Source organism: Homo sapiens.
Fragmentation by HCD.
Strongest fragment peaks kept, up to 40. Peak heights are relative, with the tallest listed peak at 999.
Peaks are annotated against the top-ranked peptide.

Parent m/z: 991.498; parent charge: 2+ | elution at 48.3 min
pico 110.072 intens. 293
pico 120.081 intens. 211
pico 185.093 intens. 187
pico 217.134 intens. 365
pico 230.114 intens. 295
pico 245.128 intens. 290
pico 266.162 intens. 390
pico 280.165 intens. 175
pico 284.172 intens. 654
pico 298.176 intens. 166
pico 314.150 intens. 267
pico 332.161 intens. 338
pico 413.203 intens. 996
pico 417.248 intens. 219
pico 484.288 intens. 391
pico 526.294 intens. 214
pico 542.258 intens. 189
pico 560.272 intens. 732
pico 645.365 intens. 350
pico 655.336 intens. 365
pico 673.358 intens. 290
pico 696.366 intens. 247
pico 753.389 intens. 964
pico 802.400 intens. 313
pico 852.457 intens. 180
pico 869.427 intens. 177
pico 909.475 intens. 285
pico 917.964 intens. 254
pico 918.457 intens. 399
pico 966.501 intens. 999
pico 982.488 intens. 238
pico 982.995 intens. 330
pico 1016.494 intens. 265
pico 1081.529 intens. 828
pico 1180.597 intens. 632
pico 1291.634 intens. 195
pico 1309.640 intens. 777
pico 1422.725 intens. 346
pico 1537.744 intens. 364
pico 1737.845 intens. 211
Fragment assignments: 284.172 y2 +HK; 484.288 y4 +TV; 696.366 y6 +PD; 753.389 y7 +G; 852.457 y8 +V; 909.475 y9 +G; 966.501 y10 +G; 1081.529 y11 +D; 1180.597 y12 +V; 1309.640 y13 +E; 1422.725 y14 +I; 1537.744 y15 +D; 917.964 y18^2 +PSL; 245.128 b2 +FP; 332.161 b3 +S; 560.272 b5 +LD; 673.358 b6 +I; 802.400 b7 +E; 1016.494 b9 +VD; 266.162 y2-H2O; 1291.634 y13-H2O; 314.150 b3-H2O; 542.258 b5-H2O; 217.134 a2; 645.365 a6; 982.488 parent-H2O^2; 185.093 int. PS; 280.165 int. PSL-H2O; 298.176 int. PSL; 413.203 int. PSLD; 110.072 immonium H; 120.081 immonium F; 982.995 parent-H2O^2 iso1
Possible sequences:
#1 FPSLDIEVDGGVGPDTVHK [0.99]
Molecular formula: C88H136N22O30; Calculated monoisotopic mass: 1980.9793 Da; Cleavages seen: 15 of 18; Order not fixed by the main ion series: P14-D15, T16-V17, H18-K19